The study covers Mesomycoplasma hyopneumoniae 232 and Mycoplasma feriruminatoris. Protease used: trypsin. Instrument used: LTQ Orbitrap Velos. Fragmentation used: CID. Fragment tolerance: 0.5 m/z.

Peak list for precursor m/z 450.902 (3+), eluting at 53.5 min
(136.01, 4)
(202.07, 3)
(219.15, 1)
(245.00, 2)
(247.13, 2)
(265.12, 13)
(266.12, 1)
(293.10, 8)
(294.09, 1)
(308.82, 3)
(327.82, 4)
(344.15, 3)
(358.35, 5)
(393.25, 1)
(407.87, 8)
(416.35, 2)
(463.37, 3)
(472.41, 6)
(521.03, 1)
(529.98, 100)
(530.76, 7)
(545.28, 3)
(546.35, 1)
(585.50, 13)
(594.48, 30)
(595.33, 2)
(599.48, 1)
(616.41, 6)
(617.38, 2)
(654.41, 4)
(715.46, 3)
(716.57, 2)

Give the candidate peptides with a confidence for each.
YEDEVVAELKR
Confidence: firm, 99%
Alternative assignments: nothing close

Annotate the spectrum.
| m/z | ion |
|---|---|
| 545.28 | y4 |
| 616.41 | y5 |
| 308.82 | y5++ |
| 715.46 | y6 |
| 358.35 | y6++ |
| 407.87 | y7++ |
| 472.41 | y8++ |
| 529.98 | y9++ |
| 594.48 | y10++ |
| 293.10 | b2 |
| 463.37 | y8-H2O++ |
| 585.50 | y10-H2O++ |
| 265.12 | a2 |
| 546.35 | y4 isotope |
| 617.38 | y5 isotope |
| 716.57 | y6 isotope |